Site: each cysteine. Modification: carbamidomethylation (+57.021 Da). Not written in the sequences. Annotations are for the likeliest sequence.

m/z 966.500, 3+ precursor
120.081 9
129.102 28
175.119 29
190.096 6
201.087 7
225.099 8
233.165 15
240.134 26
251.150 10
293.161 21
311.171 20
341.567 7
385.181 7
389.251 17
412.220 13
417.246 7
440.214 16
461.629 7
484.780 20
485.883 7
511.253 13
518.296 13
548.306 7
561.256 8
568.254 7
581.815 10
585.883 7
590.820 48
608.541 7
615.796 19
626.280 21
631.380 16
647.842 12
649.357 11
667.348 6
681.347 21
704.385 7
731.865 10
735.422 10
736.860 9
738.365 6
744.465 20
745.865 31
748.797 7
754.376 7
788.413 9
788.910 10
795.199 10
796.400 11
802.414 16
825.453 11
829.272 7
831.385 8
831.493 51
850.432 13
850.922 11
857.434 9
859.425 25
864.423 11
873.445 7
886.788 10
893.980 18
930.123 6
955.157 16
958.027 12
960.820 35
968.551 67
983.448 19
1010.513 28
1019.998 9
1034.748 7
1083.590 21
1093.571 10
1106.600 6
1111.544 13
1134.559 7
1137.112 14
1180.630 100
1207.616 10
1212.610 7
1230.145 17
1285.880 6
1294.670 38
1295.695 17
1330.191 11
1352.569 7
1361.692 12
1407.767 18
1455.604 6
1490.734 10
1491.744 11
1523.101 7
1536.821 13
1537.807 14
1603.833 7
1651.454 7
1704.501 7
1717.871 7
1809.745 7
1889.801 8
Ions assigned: 175.119 (y1), 225.099 (HS internal), 251.150 (HL internal), 389.251 (y3), 440.214 (INPD internal), 484.780 (y8^2), 518.296 (y4), 581.815 (y10-H2O^2), 590.820 (y10^2), 615.796 (b11-H2O^2), 631.380 (y5), 647.842 (y11^2), 681.347 (b12^2), 704.385 (y12^2), 736.860 (b13-H2O^2), 744.465 (y6), 745.865 (b13^2), 802.414 (b14^2), 825.453 (y14^2), 831.493 (y7), 850.432 (b15-H2O^2), 850.922 (b15-NH3^2), 859.425 (b15^2), 893.980 (y15^2), 958.027 (y16^2), 960.820 (parent-NH3^3), 968.551 (y8), 983.448 (b9), 1083.590 (y9), 1111.544 (b10), 1180.630 (y10), 1294.670 (y11), 1361.692 (b12), 1407.767 (y12), 1490.734 (b13), 1491.744 (b13 13C), 1536.821 (y13), 1717.871 (b15)
Matches:
1) (+42.01)-STMGYMAAKKHLEINPDHSIIETLR - good
Theoretical neutral mass: 2896.4575 Da
Bond coverage: 15 of 24
Protein match: Heat shock protein HSP 90-alpha (HSP90AA1, P07900)
Location: 623-647
Precursor neutral mass: 2896.478 Da
Order taken from the database: S1-K9, T23-L24

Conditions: Sample origin: Homo sapiens. Recorded for this sample: clinical group: histologically normal; time: fetal; material: ovary; extract: basic reversed-phase peptide fractionation; method: basic reversed-phase fractionation, LTQ Orbitrap Elite; fraction: 06. Fragmentation method: HCD.